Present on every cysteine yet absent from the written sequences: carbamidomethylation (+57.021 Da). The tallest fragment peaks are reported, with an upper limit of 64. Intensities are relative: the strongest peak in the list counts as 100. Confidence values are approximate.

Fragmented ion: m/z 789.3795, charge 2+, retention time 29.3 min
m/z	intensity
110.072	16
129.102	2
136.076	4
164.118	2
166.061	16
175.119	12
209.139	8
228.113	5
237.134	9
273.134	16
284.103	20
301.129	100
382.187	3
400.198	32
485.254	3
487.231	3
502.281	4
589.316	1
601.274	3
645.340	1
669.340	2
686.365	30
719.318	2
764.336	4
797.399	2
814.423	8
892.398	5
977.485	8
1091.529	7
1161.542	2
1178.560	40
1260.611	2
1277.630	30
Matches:
1. YHVSNYQPSPMVR [confident, 99%]
Modified residues: none
Formula: C70H104N20O20S
Error: -0.8 ppm
From protein: Uncharacterized protein YggE (yggE, P0ADS7)
Position in protein: 188-200
Organism: Escherichia coli
Precursor neutral mass: 1576.744 Da
Residues whose order the peaks leave open: Y1-H2, P10-V12
Identified fragments: {"175.119": "y1", "502.281": "y4", "589.316": "y5", "686.365": "y6", "814.423": "y7", "977.485": "y8", "1091.529": "y9", "1178.560": "y10", "1277.630": "y11", "301.129": "b2", "400.198": "b3", "487.231": "b4", "601.274": "b5", "764.336": "b6", "892.398": "b7", "485.254": "y4-NH3", "669.340": "y6-NH3", "797.399": "y7-NH3", "1161.542": "y10-NH3", "1260.611": "y11-NH3", "382.187": "b3-H2O", "273.134": "a2", "209.139": "internal-HV-CO", "237.134": "internal-HV", "110.072": "imm(H)", "136.076": "imm(Y)"}

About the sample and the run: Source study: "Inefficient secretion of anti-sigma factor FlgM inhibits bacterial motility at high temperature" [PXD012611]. Source species: Escherichia coli. Recorded for this sample: run type: fraction series; material: cells; pool: peptides of all growth temperatures (37°C and 42°C); extract: high pH reversed-phase peptide fraction. The sample was digested using trypsin. Spectrometer: Q Exactive.